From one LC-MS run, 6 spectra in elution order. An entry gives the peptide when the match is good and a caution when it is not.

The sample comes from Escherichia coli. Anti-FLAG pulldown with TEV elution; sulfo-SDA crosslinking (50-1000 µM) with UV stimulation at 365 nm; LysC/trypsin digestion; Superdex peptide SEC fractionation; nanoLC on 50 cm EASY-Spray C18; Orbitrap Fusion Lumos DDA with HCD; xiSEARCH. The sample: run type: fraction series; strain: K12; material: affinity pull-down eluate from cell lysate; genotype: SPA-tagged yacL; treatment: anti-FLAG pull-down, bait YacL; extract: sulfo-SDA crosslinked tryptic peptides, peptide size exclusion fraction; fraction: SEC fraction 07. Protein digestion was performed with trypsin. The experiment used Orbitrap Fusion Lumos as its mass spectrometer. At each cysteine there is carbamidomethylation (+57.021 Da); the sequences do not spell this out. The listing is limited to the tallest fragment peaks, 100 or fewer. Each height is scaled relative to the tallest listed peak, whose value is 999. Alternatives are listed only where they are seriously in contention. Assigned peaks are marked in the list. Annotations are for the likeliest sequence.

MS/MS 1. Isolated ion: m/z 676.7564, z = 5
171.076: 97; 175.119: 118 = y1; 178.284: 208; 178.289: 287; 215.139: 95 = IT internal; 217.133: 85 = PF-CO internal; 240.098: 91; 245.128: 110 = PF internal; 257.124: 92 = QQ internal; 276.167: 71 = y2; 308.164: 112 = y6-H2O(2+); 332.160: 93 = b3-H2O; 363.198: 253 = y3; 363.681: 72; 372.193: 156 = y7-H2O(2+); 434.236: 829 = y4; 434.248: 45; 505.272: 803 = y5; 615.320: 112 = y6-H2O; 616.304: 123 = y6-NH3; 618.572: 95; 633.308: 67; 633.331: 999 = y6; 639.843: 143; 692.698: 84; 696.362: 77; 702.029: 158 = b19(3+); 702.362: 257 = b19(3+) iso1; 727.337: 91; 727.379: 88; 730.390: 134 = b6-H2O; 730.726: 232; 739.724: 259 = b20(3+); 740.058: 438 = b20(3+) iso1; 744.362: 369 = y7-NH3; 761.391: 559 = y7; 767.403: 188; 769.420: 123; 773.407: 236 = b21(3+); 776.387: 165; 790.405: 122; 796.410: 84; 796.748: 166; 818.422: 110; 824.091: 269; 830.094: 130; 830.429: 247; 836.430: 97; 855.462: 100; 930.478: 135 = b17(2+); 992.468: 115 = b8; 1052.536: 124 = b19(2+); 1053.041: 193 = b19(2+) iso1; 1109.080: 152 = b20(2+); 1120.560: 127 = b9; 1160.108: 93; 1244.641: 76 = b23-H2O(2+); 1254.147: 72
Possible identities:
1. YSVLEREDKPTTSKPGAPFITSTLQQAASTR - highly likely, 90%
Monoisotopic mass: 3378.7419 Da
Intensity explained: 67%
Stretches of unproven order: Y1-D8, P10-A17, P18-F19, S22-L24

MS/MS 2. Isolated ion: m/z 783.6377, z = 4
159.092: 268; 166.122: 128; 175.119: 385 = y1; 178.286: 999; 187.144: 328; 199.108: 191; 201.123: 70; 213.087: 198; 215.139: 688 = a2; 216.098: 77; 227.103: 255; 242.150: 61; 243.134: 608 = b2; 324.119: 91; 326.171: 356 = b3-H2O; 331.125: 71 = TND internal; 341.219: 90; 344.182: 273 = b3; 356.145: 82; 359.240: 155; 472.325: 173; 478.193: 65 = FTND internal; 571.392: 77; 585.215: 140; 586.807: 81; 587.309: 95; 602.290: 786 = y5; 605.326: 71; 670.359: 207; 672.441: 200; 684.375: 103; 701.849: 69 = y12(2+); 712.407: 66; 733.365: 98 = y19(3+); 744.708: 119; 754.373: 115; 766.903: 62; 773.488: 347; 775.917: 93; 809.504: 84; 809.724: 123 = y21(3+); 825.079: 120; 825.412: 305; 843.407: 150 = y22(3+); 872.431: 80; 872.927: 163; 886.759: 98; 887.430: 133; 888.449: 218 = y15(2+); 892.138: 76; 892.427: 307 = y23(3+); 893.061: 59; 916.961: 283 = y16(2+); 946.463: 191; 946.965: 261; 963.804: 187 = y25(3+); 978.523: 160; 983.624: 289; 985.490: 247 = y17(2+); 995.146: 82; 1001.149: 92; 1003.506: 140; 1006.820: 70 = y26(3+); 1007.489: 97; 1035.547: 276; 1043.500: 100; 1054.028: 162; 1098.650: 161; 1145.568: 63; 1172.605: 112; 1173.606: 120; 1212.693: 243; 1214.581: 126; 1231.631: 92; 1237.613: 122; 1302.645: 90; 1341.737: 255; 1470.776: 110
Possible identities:
1. IETLFTNDLDHGPYISETLRVDPTNDR - almost certain, 99%
Monoisotopic mass: 3130.5207 Da
Intensity explained: 35%
Stretches of unproven order: N7-D8, L9-D10, P13-I15, S16-D22, P23-D26

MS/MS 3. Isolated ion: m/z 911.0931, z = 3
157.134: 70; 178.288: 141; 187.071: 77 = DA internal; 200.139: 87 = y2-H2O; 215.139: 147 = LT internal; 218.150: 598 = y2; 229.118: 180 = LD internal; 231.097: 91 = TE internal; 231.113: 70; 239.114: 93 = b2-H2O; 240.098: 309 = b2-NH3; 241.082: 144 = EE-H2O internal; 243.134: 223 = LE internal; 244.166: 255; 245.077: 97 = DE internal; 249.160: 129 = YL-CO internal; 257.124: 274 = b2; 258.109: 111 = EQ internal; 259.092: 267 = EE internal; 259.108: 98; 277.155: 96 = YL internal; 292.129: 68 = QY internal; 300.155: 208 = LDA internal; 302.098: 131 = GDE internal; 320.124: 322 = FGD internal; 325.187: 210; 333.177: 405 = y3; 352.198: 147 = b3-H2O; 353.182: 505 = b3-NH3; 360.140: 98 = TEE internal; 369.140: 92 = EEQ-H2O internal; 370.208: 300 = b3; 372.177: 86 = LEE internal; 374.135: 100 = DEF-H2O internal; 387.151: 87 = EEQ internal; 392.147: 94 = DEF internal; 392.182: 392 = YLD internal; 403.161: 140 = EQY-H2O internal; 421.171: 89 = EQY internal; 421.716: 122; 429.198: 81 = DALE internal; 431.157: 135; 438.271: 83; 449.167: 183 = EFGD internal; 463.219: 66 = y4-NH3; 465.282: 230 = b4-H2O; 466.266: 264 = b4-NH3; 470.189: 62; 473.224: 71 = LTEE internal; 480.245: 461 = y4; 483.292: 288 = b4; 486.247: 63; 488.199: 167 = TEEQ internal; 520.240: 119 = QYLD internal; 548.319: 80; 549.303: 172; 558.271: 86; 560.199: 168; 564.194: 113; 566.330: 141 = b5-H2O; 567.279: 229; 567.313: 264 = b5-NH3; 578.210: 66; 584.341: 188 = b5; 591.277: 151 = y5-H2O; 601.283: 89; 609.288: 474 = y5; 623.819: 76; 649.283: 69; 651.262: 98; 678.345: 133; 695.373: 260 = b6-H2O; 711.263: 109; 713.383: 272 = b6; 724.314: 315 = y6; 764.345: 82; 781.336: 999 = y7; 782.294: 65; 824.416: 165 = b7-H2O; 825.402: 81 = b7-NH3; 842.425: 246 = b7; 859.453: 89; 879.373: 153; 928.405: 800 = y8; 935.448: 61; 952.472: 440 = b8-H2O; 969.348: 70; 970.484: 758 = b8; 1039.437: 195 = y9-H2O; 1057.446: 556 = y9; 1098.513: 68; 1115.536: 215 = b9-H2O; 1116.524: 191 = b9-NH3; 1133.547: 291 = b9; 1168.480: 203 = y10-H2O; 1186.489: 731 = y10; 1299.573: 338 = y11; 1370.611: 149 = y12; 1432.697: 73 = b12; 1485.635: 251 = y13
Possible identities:
1. QQILTEEQYLDALEEFGDEFDAK - almost certain, 99%
Monoisotopic mass: 2730.2548 Da
Intensity explained: 83%
Stretches of unproven order: A22-K23

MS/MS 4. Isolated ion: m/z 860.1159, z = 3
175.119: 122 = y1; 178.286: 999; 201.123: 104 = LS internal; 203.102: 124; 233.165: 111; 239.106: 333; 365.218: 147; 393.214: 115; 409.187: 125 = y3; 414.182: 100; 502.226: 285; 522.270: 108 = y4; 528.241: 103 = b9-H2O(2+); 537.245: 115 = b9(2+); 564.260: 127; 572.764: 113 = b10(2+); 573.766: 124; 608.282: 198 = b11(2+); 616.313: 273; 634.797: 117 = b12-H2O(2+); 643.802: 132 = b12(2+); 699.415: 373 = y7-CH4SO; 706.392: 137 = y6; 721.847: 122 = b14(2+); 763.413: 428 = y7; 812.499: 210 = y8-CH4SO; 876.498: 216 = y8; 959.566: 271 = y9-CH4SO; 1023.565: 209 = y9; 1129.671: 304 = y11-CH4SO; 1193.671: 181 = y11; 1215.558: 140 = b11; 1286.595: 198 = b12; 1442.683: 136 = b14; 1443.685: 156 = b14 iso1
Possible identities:
1. ERPWCSVGTAAAVGIFIGALLSM[Oxidation]R - almost certain, 99%
Monoisotopic mass: 2577.3196 Da
Intensity explained: 61%
Stretches of unproven order: E1-T9, A19-L20, S22-M23

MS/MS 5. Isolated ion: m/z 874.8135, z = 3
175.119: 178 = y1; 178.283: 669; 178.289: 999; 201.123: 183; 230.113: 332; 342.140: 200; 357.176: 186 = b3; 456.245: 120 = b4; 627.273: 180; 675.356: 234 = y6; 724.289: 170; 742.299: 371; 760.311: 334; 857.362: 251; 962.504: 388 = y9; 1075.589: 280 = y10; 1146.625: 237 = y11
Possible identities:
1. INEVLAQLGLDPNVALSSLSGGWLR - highly likely, 90%
Monoisotopic mass: 2621.4177 Da
Intensity explained: 31%
Stretches of unproven order: I1-E3, L5-V14, S17-L19, S20-L24

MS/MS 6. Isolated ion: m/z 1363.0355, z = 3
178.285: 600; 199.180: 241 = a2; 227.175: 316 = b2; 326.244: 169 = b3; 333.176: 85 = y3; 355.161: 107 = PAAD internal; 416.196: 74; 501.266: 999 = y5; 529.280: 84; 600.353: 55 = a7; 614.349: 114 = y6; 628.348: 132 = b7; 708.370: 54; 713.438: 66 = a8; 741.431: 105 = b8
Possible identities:
1. LLVMGGGIIGLEMGTVYHALGSQIDVVEMFDQVIPAADK - about even, 60%